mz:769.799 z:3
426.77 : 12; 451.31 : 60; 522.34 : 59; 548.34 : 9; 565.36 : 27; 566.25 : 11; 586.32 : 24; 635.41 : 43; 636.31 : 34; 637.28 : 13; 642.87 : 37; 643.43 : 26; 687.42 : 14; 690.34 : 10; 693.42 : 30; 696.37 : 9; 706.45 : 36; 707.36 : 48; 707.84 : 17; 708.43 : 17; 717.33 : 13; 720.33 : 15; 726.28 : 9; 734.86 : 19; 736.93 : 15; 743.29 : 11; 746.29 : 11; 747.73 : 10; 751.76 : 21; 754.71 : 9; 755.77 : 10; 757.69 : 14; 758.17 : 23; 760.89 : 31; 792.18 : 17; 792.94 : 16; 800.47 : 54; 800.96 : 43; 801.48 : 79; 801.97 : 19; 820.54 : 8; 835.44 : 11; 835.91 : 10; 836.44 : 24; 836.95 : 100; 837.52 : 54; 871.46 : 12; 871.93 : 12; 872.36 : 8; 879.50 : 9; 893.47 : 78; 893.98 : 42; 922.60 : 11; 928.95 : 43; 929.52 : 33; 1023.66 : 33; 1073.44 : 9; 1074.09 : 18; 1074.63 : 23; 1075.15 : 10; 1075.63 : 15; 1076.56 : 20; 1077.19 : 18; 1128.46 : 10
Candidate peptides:
1. [TMTpro]-K[TMTpro]DFTAITSEALAK[TMTpro] 0.99
Backbone bonds with an ion: 9 of 12; Protein: Heme ABC transporter, cell surface heme and hemoprotein receptor HmuT (KY5_2270, A0A291Q6W2); Protein's organism: Streptomyces formicae; Stretches of unproven order: K1-D2, F3-A5
Fragment matches: 426.77 (b2++); 451.31 (y1); 522.34 (y2); 586.32 (b5++); 635.41 (y3); 642.87 (b6++); 693.42 (b7++); 706.45 (y4); 736.93 (b8++); 801.48 (b9++); 835.44 (y5); 836.95 (b10++); 893.47 (b11++); 922.60 (y6); 928.95 (b12++); 1023.66 (y7)

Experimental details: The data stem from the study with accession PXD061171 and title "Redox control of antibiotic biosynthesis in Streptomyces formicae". The sample was taken from Streptomyces formicae. Sample details: material: whole-cell biomass; medium: SFM agar; time: 5 days growth. Digested with trypsin. Setup: Orbitrap Eclipse, CID. Fragment tolerance: 0.5 m/z.